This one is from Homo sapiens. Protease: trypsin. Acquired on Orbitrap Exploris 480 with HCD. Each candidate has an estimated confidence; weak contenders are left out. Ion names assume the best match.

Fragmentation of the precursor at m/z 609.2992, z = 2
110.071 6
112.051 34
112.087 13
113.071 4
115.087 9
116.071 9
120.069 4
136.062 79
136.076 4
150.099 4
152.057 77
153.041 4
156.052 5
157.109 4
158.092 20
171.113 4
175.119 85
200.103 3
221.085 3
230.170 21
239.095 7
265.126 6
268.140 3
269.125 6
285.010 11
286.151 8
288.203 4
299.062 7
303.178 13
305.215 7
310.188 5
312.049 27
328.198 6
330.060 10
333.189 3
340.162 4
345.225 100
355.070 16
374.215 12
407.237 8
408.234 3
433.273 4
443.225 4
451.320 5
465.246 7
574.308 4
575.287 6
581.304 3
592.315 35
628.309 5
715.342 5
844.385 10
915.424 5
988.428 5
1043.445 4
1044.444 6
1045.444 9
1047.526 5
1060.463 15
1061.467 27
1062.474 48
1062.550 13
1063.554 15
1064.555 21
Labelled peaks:
112.09  Imm-R-NH3
136.08  Imm-Y
157.11  y(1)-H2O
158.09  y(1)-NH3
175.12  y(1)
286.15  y(2)-NH3
303.18  y(2)
305.22  intact tag
374.22  y(3)
465.25  b(1)
628.31  b(2)
715.34  b(3)
844.39  b(4)
915.42  b(5)
Best match: [TMTpro]-C[Carbamidomethyl]YSEAQR
Posterior probability: 99%
Runners-up: none in contention
Mods: a TMTpro tag on the N-terminus and carbamidomethylation on C1
Molecular formula: C44[13C]7H81N13[15N]2O17S
Calculated monoisotopic mass: 1216.5831 Da
Precursor error: +0.6 ppm
Intensity explained: 21%
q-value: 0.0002
Protein match: Low-density lipoprotein receptor-related protein 10 (LRP10, Q7Z4F1)
Position in protein: 331-337
Organism: Homo sapiens
Observed mass: 1216.584 Da
Order taken from the database: none